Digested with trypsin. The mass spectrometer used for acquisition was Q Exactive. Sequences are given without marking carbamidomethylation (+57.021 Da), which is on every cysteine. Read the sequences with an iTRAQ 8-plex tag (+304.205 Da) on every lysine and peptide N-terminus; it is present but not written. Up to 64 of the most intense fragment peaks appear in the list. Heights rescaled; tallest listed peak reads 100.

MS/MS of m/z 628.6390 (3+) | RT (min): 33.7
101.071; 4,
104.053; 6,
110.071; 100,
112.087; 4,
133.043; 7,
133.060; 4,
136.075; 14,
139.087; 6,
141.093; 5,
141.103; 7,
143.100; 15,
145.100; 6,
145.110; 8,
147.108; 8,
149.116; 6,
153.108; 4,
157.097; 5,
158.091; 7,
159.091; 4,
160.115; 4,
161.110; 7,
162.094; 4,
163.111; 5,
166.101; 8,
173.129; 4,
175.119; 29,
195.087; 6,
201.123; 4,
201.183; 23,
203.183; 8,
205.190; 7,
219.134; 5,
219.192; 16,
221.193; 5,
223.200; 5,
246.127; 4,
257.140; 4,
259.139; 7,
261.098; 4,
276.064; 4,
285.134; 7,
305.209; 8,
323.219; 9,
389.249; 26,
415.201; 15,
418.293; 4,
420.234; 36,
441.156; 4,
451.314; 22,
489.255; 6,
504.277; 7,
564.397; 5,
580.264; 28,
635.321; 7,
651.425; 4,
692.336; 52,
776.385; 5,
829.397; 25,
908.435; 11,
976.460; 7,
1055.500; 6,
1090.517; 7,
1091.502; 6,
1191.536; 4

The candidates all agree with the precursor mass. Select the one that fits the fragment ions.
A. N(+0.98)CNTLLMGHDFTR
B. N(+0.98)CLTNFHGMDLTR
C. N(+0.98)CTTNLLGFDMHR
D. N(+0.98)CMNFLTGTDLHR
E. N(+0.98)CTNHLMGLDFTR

Which one? B, N(+0.98)CLTNFHGMDLTR.

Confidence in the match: confident
Peak labels:
immonium M	104.053
immonium H	110.071
immonium R-NH3	112.087
immonium C(cam)	133.043
y1-NH3	158.091
y1	175.119
HG internal	195.087
FH-CO internal	257.140
y2-NH3	259.139
FH internal	285.134
whole tag	305.209
y3	389.249
y7++	415.201
b1	420.234
HGMD internal	441.156
y4	504.277
b2	580.264
y5	635.321
y6	692.336
b4-H2O	776.385
y7	829.397
b5	908.435
y8	976.460
b6	1055.500
y9	1090.517
y10	1191.536